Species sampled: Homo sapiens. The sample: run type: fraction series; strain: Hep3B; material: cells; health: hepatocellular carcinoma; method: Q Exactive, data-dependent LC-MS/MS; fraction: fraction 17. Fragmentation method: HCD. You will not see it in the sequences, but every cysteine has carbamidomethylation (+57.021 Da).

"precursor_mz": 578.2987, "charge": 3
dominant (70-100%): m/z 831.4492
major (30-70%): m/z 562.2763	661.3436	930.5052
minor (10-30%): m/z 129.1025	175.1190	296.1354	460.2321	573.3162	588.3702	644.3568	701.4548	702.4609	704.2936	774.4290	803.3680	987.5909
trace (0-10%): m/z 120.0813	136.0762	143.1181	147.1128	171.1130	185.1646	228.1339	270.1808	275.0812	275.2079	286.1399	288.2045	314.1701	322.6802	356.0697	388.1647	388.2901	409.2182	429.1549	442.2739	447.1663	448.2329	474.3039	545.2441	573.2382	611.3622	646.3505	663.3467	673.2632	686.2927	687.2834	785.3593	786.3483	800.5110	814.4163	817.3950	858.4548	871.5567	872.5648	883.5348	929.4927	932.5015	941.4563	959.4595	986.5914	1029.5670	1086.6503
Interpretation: INCATSGVVGLVNCLR
Estimated confidence: 99%
Mods: only the fixed ones
Chemical formula: C71H125N23O23S2
Share of listed intensity explained: 55%
Bond coverage: 10 of 15
Protein: Fatty acid synthase (FASN, P49327)
Location: 1446-1461
Taxon: Homo sapiens
Residues the ladder does not order: I1-N2, A4-V8
What each peak is: y1 = 175.1190 | y2 = 288.2045 | y3 = 448.2329 | y4 = 562.2763 | y5 = 661.3436 | y6 = 774.4290 | y7 = 831.4492 | b2 = 228.1339 | b3 = 388.1647 | b8 = 803.3680 | b10 = 959.4595 | y4-NH3 = 545.2441 | y7-NH3 = 814.4163 | b7-H2O = 686.2927 | b8-H2O = 785.3593 | b8-NH3 = 786.3483 | b10-H2O = 941.4563 | int GL-CO = 143.1181 | int GL = 171.1130 | int VGL = 270.1808 | int NC = 275.0812 | int NCAT = 447.1663